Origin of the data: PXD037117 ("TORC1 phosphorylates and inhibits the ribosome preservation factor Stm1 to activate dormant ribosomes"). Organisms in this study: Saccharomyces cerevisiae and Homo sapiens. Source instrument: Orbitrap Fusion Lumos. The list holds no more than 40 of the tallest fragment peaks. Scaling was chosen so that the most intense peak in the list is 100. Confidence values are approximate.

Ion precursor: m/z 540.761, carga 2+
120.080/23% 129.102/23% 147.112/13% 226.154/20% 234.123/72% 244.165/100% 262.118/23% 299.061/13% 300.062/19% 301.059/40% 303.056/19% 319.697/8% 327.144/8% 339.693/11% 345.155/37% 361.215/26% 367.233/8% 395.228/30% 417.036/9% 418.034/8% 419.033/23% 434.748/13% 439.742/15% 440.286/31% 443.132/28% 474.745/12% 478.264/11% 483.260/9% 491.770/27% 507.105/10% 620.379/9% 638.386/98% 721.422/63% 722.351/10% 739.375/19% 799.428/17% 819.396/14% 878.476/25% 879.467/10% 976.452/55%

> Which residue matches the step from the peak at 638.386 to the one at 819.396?
The spacing of 181.010 matches threonine (T) with phosphorylation, whose residue mass is 181.014.

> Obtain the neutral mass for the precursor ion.
In daltons, 1079.507, from (m/z − 1.00728) × 2.

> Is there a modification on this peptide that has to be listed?
Yes, it is modified: phosphorylation on T3.

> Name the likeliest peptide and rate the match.
1. NFT(ph)PTPVPK | near certain, 99%

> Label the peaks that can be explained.
147.112 [y1], 244.165 [y2], 440.286 [y4], 638.386 [y6], 319.697 [y6^2], 819.396 [y7], 262.118 [b2], 443.132 [b3], 129.102 [y1-H2O], 226.154 [y2-H2O], 620.379 [y6-H2O], 721.422 [y7-H3PO4], 361.215 [y7-H3PO4^2], 434.748 [y8-H3PO4^2], 345.155 [b3-H3PO4], 739.375 [b7-H3PO4], 234.123 [a2], 491.770 [prec-H3PO4^2], 395.228 [internal-PTPV], 120.080 [imm(F)]

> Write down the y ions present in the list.
y1, y2, y4, y6 and y7.